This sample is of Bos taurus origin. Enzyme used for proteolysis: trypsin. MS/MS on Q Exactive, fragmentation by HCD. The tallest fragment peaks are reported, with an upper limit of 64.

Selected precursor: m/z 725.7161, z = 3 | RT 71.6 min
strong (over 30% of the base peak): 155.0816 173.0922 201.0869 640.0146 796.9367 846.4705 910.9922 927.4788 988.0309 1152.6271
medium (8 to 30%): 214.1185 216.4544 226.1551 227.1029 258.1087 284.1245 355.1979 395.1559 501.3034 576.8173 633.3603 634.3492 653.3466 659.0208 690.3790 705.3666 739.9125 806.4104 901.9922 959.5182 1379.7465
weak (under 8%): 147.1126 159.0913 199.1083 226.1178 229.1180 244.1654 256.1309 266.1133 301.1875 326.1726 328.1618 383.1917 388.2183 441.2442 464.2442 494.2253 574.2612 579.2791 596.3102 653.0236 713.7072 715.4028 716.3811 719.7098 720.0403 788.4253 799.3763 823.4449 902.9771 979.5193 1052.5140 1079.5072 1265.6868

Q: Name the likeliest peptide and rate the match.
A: {"AEGPEVNVNLPKPDVDISGPK": "99%"}

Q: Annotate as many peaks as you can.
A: {"147.11": "y1+", "155.08": "internal GP", "173.09": "a2+", "199.11": "internal PE-CO", "201.09": "b2+", "214.12": "internal VN", "226.16": "y2-H2O+", "227.10": "internal PE", "229.12": "internal EV", "244.17": "y2+", "258.11": "b3+", "266.11": "internal EGP-H2O", "284.12": "internal EGP", "301.19": "y3+", "326.17": "internal PEV", "328.16": "internal NVN", "355.20": "internal ISGP", "383.19": "internal GPEV", "388.22": "y4+", "441.24": "internal NVNL", "464.24": "y9++", "501.30": "y5+", "576.82": "y11++", "633.36": "y12++", "640.01": "y18+++", "659.02": "y19+++", "690.38": "y13++", "715.40": "y7+", "719.71": "precursor-H2O+++", "720.04": "precursor-NH3+++", "739.91": "y14++", "788.43": "y15-NH3++", "796.94": "y15++", "846.47": "y16++", "901.99": "y17-H2O++", "910.99": "y17++", "927.48": "y9+", "959.52": "y18++", "979.52": "y19-NH3++", "988.03": "y19++", "1152.63": "y11+", "1379.75": "y13+"}